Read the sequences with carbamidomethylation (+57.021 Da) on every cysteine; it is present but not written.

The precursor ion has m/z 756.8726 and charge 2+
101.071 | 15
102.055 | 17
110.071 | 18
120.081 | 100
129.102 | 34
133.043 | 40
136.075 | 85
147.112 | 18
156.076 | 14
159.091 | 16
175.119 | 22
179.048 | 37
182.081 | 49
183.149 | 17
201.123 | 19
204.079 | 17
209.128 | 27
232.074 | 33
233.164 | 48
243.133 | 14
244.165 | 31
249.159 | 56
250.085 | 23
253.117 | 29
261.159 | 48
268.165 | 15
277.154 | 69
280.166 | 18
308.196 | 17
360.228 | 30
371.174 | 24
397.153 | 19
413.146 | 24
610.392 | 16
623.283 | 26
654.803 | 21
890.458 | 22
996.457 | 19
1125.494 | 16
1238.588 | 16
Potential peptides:
  YLIATAEQPLCAY: probable
Modifications: only the fixed ones
Theoretical neutral mass: 1511.7330 Da
Matched intensity: 39%
Bond coverage: 5 of 12
Residues the ladder does not order: Y1-L2, I3-Q8, P9-L10
Peaks accounted for:
| m/z | ion |
|---|---|
| 182.08 | y1 |
| 253.12 | y2 |
| 413.15 | y3 |
| 623.28 | y5 |
| 277.15 | b2 |
| 890.46 | b8 |
| 249.16 | a2 |
| 371.17 | int. PLC |
| 101.07 | imm(Q) |
| 102.06 | imm(E) |
| 133.04 | imm(C(cam)) |
| 136.08 | imm(Y) |

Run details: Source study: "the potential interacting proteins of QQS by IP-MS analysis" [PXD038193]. The sample was sourced from Arabidopsis thaliana. Experimental condition: material: anthers; time: flower stage 12-15; genotype: QQS overexpression (35S:QQS-Flag); extract: anti-FLAG immunoprecipitation. Digested with trypsin. Acquired on LTQ with HCD.